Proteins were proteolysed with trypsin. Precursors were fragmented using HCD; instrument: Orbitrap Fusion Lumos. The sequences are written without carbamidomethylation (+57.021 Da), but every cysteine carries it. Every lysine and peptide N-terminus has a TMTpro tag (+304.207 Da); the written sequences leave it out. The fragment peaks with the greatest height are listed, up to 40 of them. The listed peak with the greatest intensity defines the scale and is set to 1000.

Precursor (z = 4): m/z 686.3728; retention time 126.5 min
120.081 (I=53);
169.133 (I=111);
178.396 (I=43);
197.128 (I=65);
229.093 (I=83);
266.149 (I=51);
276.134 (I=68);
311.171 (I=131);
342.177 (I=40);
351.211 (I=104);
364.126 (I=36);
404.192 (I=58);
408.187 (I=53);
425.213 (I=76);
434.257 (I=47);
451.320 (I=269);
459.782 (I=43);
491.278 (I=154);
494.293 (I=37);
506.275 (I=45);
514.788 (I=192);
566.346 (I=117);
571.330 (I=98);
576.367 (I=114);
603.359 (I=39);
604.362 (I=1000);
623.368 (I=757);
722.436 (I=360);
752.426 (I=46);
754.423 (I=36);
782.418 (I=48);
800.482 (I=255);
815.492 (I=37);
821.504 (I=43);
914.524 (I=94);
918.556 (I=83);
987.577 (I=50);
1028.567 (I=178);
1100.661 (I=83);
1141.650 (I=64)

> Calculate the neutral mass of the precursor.
The calculation (m/z − 1.00728) × 4 returns 2741.462 Da.

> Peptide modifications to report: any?
Yes; phosphorylation on S13.

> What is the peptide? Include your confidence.
EGLPVNNIFQQIS[+79.9663]PVVGDK
Estimated probability: 99%
Other contenders: none close

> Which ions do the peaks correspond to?
451.32 y1; 566.35 y2; 623.37 y3; 722.44 y4; 821.50 y5; 918.56 y6; 459.78 y6^2; 434.26 b1; 491.28 b2; 604.36 b3; 800.48 b5; 914.52 b6; 1028.57 b7; 1141.65 b8; 987.58 y7-H3PO4; 494.29 y7-H3PO4^2; 1100.66 y8-H3PO4; 752.43 y11-H3PO4^2; 576.37 a3; 169.13 internal PV-CO; 197.13 internal PV; 229.09 internal NN; 276.13 internal FQ; 311.17 internal PVN; 342.18 internal NNI; 364.13 internal S[+79.9663]PV; 404.19 internal FQQ; 425.21 internal PVNN; 120.08 imm(F)

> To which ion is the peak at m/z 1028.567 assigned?
The signal at m/z 1028.567 corresponds to b7, namely the first 7 residues (EGLPVNN), charge 1+.

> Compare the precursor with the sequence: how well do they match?
m/z calculated: 686.3735. Resulting error: -1.1 ppm.

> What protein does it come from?
Mediator of RNA polymerase II transcription subunit 16 (MED16, Q9Y2X0), residues 314 to 332.

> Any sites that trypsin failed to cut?
There are none.